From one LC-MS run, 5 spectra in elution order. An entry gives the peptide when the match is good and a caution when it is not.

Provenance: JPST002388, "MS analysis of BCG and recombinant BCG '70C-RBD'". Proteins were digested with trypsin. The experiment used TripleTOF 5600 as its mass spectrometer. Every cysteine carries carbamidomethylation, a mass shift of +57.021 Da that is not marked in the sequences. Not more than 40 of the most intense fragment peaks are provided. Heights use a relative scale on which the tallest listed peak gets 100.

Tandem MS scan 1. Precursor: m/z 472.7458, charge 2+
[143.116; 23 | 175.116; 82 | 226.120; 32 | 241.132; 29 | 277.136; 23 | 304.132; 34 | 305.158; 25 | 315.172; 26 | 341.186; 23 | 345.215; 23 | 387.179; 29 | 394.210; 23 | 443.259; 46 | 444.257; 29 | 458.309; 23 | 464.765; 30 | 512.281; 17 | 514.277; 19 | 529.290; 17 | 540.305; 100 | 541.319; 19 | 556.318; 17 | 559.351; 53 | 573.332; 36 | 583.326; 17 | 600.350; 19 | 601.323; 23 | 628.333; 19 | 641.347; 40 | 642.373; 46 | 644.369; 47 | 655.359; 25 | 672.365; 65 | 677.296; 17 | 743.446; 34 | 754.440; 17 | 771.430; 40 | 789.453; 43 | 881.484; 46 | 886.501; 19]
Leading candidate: unidentified

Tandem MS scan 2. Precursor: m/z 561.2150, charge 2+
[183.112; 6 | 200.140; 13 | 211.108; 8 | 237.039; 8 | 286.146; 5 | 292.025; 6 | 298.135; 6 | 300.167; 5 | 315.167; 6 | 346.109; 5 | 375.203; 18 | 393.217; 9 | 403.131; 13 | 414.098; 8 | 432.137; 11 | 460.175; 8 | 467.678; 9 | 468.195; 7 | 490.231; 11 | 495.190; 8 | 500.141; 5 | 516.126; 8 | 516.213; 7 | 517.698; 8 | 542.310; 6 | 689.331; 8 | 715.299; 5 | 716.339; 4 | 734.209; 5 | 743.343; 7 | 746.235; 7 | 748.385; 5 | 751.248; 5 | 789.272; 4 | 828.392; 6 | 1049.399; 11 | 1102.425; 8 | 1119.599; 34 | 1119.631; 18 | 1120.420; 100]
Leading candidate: no reliable match

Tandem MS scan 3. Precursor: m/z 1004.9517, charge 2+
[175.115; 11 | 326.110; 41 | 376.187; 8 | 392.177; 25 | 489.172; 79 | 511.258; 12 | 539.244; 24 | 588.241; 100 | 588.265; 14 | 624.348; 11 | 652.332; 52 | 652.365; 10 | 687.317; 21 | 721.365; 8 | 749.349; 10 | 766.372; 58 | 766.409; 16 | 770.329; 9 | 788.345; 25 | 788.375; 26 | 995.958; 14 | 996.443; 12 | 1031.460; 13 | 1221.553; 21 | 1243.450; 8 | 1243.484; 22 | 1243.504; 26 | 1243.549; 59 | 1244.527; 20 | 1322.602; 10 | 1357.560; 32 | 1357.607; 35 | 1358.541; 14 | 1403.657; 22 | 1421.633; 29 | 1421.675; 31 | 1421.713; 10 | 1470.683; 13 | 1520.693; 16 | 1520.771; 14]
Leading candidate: unknown

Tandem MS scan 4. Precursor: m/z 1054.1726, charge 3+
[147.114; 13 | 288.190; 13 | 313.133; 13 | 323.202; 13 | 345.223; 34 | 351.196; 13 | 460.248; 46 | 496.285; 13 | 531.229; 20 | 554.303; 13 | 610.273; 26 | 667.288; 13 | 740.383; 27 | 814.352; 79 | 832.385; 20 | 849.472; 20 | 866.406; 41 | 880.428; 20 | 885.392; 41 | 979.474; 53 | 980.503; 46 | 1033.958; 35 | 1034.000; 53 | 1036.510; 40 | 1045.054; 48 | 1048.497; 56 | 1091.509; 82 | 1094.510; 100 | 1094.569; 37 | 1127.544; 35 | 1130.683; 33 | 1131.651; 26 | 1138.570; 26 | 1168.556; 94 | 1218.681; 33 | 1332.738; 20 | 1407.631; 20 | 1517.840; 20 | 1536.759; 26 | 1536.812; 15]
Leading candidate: no reliable match

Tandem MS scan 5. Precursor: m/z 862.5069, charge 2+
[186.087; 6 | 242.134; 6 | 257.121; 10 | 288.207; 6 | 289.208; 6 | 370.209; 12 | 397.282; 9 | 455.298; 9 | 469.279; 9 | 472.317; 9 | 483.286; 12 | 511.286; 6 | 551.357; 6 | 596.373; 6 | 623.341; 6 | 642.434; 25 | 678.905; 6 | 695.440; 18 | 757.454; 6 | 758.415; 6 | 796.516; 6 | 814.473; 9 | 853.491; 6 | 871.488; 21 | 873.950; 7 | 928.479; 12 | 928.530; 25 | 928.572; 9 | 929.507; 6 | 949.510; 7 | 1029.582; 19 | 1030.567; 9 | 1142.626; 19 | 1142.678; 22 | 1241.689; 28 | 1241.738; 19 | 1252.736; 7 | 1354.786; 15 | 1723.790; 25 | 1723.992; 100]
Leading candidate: unassigned
A peptide near this m/z would explain some peaks: GQALIVLTGGGNGIALLR/2 at m/z 862.01, with b2 186.087, b3 257.121, y2 288.207, b4 370.209, y4 472.317, b5 483.286, y6 642.434, b7 695.440